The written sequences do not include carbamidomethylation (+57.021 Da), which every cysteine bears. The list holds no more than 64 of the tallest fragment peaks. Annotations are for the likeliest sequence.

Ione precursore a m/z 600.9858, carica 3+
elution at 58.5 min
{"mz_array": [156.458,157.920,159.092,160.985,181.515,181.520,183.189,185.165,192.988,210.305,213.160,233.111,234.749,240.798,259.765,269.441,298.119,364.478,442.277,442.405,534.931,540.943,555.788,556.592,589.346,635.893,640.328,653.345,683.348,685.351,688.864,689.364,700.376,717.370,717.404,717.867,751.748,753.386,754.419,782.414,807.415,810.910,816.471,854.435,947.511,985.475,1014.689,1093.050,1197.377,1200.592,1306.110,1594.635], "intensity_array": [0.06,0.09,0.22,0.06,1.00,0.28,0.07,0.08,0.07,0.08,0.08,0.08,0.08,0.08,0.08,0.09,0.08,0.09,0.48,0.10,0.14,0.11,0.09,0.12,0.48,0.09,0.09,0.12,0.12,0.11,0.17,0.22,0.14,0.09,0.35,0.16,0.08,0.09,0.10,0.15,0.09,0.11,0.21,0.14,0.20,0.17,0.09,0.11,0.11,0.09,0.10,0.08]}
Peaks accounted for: 442.277 (y4), 589.346 (y5 +F), 717.404 (y6 +Q), 816.471 (y7 +V), 947.511 (y8 +M), 213.160 (b2 +IV), 854.435 (b9), 985.475 (b10 +M), 700.376 (y6-NH3), 185.165 (a2)
Sequences that fit: {"IVGQNEGGVMVQFGPLR": "90%"}
Modifications: none | Theoretical neutral mass: 1799.9352 Da | Mass error: +0.2 ppm | Intensity explained: 30% | Cleavages seen: 6 of 16 | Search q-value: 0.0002 | Source protein: S1 motif domain-containing protein (CHLRE_03g148950v5, A8J2S3) | Position in protein: 98-114 | Species: Chlamydomonas reinhardtii | Neutral mass: 1799.936 Da | Residues the ladder does not order: I1-V2, G3-V9, G14-R17

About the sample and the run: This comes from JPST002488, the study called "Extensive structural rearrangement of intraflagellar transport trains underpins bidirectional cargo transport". The material is from Chlamydomonas reinhardtii. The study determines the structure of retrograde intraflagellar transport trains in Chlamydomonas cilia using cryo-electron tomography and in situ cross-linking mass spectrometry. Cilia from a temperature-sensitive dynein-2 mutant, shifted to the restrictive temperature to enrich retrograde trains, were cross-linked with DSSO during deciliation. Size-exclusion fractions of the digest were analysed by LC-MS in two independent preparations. Conditions of this sample: strain: CC-4422 (dhc1b-3, mt+); genotype: dhc1b-3 temperature-sensitive dynein-2 heavy chain mutant; material: cilia; treatment: 34 °C for 10 hours, in situ DSSO cross-linking; medium: Tris-acetate-phosphate (TAP); extract: DSSO cross-linked peptides, size exclusion chromatography fraction; fraction: SEC C4. The enzyme used for digestion was trypsin. The experiment used Orbitrap Eclipse as its mass spectrometer.